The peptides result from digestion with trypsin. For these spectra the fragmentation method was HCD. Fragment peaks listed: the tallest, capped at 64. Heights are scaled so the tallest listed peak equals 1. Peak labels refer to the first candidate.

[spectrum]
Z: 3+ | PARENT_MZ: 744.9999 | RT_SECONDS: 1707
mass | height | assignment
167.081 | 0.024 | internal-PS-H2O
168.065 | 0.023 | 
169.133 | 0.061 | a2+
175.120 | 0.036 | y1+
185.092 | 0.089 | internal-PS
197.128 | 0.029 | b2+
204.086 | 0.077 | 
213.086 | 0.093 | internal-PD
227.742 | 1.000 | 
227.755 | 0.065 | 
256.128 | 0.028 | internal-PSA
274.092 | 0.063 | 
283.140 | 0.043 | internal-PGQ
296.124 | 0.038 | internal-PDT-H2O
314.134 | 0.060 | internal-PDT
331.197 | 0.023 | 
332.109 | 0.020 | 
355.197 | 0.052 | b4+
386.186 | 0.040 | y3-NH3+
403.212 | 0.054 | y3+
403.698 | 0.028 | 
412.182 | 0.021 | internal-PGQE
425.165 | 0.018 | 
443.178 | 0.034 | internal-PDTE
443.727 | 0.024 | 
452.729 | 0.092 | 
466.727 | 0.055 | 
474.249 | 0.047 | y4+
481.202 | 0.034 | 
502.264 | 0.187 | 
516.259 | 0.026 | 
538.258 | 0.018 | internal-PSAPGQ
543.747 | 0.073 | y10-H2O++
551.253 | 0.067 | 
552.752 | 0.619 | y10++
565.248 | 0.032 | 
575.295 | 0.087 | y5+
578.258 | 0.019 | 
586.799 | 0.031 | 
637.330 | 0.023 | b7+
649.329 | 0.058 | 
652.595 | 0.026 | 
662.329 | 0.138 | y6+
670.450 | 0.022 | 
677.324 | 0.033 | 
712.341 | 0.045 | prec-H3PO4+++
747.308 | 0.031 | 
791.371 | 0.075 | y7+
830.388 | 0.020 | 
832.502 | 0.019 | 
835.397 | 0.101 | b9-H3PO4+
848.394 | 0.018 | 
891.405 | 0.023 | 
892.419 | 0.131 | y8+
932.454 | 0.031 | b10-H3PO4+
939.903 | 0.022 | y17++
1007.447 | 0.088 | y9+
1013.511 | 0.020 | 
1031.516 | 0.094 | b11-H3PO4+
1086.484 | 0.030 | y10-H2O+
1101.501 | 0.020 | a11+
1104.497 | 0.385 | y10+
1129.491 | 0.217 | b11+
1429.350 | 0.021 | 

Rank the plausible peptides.
VPSAPGQES[Phospho]PVPDTESTAPMR [99%]

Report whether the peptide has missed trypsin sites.
None present.

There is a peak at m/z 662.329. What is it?
The signal at m/z 662.329 is annotated y6+: the last 6 residues (STAPMR), charge 1+.

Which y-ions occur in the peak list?
y1, y3, y4, y5, y6, y7, y8, y9, y10 and y17.

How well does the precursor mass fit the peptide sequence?
Since the calculated m/z is 744.9996, the error works out to +0.4 ppm.